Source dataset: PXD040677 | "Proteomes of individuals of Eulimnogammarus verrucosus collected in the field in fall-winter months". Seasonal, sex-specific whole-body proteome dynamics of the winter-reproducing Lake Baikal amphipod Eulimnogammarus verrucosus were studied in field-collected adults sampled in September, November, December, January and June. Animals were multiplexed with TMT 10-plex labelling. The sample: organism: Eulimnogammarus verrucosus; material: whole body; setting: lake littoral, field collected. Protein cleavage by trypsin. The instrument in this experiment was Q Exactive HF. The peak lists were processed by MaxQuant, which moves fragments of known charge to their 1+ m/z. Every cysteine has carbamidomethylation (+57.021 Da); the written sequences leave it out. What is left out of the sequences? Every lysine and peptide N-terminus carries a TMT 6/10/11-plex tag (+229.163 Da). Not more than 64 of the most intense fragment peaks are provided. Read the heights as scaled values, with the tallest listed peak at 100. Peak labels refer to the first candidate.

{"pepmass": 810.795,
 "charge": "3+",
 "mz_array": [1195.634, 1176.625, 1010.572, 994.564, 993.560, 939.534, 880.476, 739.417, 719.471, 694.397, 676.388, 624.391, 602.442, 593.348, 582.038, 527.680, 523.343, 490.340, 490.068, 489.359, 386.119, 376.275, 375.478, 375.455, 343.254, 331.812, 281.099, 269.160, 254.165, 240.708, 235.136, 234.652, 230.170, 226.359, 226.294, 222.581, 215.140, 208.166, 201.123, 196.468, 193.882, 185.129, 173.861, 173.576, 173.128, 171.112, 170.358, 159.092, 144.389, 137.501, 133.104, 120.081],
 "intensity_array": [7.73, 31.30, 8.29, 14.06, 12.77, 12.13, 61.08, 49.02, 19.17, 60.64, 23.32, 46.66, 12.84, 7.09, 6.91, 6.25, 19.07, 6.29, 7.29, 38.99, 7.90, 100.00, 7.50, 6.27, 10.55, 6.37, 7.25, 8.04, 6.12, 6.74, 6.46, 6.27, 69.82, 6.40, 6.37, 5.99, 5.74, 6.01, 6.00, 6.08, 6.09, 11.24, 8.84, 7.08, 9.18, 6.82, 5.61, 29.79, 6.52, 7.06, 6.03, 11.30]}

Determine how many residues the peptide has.
Residues: 18.

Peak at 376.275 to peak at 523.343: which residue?
Gap: 147.068 | Match: phenylalanine (F) | Residue mass: 147.068

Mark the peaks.
mz,ion
376.275,y1
523.343,y2
624.391,y3
739.417,y4
939.534,y6
1010.572,y7
343.254,b1
593.348,b3
694.397,b4
880.476,b5
993.560,b6
676.388,b4-H2O
1176.625,b9-H2O
171.112,IG internal
173.128,SI-CO internal
185.129,LA internal
201.123,SI internal
120.081,immonium F
159.092,immonium W
230.170,tag ion
994.564,b6 isotope

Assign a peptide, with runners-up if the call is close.
1. LYSTWIGGSILASLDTFK, probability 99%

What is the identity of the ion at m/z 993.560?
m/z 993.560: b6, the first 6 residues (LYSTWI), charge 1+.

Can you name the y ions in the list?
y1, y2, y3, y4, y6 and y7.